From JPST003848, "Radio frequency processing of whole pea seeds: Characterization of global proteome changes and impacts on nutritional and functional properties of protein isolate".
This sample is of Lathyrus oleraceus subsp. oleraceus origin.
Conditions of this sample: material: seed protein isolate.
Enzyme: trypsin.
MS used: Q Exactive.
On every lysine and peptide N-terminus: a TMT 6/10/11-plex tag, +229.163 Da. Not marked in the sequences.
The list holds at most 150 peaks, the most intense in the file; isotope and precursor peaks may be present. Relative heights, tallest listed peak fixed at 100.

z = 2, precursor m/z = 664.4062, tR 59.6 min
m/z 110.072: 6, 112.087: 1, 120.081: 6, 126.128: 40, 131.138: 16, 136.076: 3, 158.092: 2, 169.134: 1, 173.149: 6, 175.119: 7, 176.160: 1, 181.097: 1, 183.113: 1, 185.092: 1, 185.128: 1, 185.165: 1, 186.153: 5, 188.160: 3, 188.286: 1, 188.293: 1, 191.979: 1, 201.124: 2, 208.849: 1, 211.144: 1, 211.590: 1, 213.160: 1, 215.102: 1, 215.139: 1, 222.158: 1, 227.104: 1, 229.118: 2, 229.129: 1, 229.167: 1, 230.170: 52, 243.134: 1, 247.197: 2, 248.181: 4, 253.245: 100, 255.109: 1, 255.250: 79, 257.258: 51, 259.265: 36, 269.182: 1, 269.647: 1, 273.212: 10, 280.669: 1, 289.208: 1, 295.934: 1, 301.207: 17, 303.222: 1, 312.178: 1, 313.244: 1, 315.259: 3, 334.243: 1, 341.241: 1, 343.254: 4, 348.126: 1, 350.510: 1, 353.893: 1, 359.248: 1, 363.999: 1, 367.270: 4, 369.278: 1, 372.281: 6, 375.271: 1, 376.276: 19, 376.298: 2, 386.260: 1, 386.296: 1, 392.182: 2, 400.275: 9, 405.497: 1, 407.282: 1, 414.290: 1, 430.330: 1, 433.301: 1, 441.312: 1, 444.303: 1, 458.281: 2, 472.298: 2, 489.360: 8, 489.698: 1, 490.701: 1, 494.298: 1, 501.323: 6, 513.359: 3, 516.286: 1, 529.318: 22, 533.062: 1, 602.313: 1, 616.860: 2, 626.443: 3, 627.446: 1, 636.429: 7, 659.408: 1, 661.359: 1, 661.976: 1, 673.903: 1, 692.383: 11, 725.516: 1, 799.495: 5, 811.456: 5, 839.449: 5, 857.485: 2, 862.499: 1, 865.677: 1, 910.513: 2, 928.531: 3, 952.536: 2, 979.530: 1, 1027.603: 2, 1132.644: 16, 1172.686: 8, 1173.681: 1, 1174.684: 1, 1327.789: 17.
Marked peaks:
ion	m/z
cleaved tag	230.170
reporter	126.128
b3	529.318
y1	376.276
b1	301.207
reporter	131.138
b4	692.383
a1	273.212
b2	400.275
y2	489.360
y3	636.429
a2	372.281
imm F	120.081
a3	501.323
b5	839.449
a5	811.456
y4	799.495
imm Y	136.076
y5	928.531
y6	1027.603
b6	952.536
VEY internal	392.182
y1-NH3	359.248
Assignment: AVEYFLK
Conf.: very high, 99%
PTMs: only the fixed ones; Formula: C59[13C]8H104N10[15N]2O15; Calculated monoisotopic mass: 1326.7953 Da; Matched intensity: 37%; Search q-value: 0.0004; Organism: Pisum sativum; Stretches of unproven order: none